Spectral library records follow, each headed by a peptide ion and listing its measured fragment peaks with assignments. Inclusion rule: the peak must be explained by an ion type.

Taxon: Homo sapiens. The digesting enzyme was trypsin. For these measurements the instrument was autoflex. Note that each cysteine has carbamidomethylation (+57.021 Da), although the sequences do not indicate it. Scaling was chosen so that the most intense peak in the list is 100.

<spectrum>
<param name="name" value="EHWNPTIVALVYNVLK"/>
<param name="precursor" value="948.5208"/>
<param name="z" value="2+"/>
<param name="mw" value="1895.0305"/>
<Mz>267.110 939.996 453.188 567.230 1329.815 849.526 848.521 1018.633 977.467 249.099 939.511 622.325 359.260 636.363 1260.672 549.211 884.001 919.550</Mz>
<intensity>100 31 29 26 26 23 22 19 18 16 15 15 14 14 13 13 13 12</intensity>
<ann>"b2" "p-NH3++" "b3" "b4" "y12" "y7 isotope" "y7" "y9" "b8" "b2-H2O" "p-H2O++" "b11-NH3++" "y3" "y5" "b11" "b4-H2O" "y15++" "y8"</ann>
</spectrum>
Confidence: 0.99

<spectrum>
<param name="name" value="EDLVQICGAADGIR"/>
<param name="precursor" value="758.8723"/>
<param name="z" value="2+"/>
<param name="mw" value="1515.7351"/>
<Mz>819.380 932.462 1060.519 358.160 698.374 457.229 659.346 567.277 245.072 340.151 585.287 439.215 602.322 670.373 229.119 345.220 750.349 1043.488 531.286</Mz>
<intensity>100 62 61 43 26 20 18 18 18 14 14 12 11 11 9 9 8 7 7</intensity>
<ann>"y8" "y9" "y10" "b3" "b6" "b4" "y7" "b5-H2O" "b2" "b3-H2O" "b5" "b4-H2O" "y6" "a6" "int DL" "y3" "p-NH3++" "y10-NH3" "y5"</ann>
</spectrum>
Confidence: 0.99